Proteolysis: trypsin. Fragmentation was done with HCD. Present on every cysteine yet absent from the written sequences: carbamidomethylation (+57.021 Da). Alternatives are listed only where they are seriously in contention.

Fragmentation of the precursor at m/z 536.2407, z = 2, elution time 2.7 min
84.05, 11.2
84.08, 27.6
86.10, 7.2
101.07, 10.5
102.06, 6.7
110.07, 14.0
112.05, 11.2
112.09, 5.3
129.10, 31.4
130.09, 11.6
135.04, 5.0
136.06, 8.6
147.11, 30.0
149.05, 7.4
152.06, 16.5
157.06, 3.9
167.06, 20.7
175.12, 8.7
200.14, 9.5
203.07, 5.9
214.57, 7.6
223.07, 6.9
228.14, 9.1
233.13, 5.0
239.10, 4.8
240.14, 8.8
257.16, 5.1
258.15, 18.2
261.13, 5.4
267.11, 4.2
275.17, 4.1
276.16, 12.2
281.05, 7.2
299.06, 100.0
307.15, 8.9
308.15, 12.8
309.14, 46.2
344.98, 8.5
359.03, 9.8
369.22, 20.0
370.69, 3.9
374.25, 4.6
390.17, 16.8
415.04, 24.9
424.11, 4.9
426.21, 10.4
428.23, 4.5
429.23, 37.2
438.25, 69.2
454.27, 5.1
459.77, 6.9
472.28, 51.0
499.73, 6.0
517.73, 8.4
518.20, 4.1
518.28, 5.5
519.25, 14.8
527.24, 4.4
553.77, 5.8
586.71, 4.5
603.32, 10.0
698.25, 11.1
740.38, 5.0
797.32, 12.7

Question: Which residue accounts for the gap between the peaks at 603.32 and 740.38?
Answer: The gap amounts to 137.06; the matching residue is histidine (H) at residue mass 137.06.

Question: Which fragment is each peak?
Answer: 84.05 -> immonium E-H2O, 84.08 -> immonium K-NH3, 101.07 -> immonium Q, 102.06 -> immonium E, 110.07 -> immonium H, 129.10 -> y1-H2O, 130.09 -> y1-NH3, 147.11 -> y1, 203.07 -> b2, 257.16 -> y2-H2O, 258.15 -> y2-NH3, 275.17 -> y2, 370.69 -> y6^2+, 374.25 -> y3, 426.21 -> y7-H2O^2+, 527.24 -> prec-H2O^2+, 603.32 -> y5, 698.25 -> b6, 740.38 -> y6, 797.32 -> b7

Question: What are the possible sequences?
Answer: SDEHNDVQK, 0.99